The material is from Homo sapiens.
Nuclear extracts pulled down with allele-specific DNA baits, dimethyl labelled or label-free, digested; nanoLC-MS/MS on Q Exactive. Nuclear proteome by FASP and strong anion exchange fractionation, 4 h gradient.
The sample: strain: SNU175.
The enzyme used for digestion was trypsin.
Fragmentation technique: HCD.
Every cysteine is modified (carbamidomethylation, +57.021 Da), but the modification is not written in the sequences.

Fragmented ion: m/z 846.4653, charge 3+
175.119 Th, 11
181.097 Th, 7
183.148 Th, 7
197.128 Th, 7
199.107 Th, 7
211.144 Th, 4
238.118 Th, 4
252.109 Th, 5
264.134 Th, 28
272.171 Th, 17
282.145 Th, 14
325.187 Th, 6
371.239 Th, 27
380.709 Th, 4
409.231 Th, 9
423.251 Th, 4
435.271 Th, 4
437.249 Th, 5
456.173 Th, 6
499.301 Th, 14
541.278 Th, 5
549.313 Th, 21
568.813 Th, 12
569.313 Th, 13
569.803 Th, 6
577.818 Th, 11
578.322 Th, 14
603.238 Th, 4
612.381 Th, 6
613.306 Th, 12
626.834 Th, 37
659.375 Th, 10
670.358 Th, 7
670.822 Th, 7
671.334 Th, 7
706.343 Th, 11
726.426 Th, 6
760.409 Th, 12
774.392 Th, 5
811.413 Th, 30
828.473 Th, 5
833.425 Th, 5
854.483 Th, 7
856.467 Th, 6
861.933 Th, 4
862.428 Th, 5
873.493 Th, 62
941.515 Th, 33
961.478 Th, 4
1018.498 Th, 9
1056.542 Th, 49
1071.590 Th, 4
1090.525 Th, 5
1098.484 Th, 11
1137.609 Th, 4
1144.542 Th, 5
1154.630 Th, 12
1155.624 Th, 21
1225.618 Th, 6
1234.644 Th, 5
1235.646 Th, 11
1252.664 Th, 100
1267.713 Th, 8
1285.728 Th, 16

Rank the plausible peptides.
LAIHNPNLPTTLPVN[+0.9840]SQNIQPVR
Assignment confidence: 99%

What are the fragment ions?
- y1, 175.119
- int PT-H2O, 181.097
- int LP-CO, 183.148
- int PV, 197.128
- int PT, 199.107
- int LP, 211.144
- int HN, 252.109
- int PNL, 325.187
- y3, 371.239
- b7(2+), 380.709
- b4, 435.271
- b8(2+), 437.249
- y4, 499.301
- b5, 549.313
- b11-H2O(2+), 577.818
- b11-H2O(2+)+i, 578.322
- y5, 612.381
- y11(2+), 626.834
- y6, 726.426
- b7, 760.409
- y7, 854.483
- b8-NH3, 856.467
- b8, 873.493
- y8, 941.515
- y9, 1056.542
- b10, 1071.590
- y10-H2O, 1137.609
- b11-H2O, 1154.630
- y11-H2O, 1234.644
- y11-NH3, 1235.646
- y11, 1252.664
- b12-H2O, 1267.713
- b12, 1285.728

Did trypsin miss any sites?
The peptide contains none.

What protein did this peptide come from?
Krueppel-like factor 5 (KLF5, Q13887), residues 336 to 358.

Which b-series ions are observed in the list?
b4, b5, b7, b8, b10 and b12.

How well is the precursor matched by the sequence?
Theory gives m/z 846.4660; the error is then -0.8 ppm.